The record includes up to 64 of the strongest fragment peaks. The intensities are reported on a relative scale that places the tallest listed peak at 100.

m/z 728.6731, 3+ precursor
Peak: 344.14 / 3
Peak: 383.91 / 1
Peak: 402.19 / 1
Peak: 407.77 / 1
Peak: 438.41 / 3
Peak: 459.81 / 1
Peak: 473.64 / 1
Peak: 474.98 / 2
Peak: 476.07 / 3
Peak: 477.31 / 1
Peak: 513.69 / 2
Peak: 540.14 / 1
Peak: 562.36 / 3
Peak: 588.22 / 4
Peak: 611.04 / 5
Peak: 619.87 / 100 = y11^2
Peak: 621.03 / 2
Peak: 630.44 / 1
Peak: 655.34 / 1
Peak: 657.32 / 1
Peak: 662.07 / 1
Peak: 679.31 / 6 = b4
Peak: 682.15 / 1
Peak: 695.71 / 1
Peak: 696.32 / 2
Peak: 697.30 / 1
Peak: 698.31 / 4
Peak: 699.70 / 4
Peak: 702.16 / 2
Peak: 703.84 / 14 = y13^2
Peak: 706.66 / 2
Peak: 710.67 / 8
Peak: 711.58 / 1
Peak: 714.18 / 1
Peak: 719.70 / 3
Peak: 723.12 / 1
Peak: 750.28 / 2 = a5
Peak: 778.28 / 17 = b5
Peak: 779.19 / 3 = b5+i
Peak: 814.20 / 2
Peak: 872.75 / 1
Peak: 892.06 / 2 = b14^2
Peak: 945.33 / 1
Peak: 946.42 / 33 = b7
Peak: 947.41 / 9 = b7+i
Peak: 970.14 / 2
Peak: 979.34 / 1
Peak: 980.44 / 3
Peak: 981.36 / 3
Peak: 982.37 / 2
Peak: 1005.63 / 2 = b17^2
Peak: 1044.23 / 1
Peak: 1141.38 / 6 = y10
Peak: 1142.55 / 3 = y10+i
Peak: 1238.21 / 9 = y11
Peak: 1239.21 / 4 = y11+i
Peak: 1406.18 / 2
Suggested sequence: [TMT6plex]-DSSC[Carbamidomethyl]VPAPPTEDHC[Carbamidomethyl]GVAR, 99%
Molecular formula: C86[13C]4H143N26[15N]O32S2
Share of listed intensity explained: 70%
Backbone bonds with an ion: 6 of 17
Protein: Consortin (Cnst, Q8CBC4)
Organism: Mus musculus
Neutral mass: 2182.997 Da

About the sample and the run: Organisms in this study: Homo sapiens and Mus musculus. Sample conditions: material: hippocampus; tmt channels: Ubqln2 knockout and wild type littermates mixed; method: TMT10-plex SPS-MS3, Orbitrap Fusion; fraction: 5. Proteolytic enzyme: trypsin. The technique used to fragment the peptides was CID. Expect fragment mass errors of up to 0.5 m/z.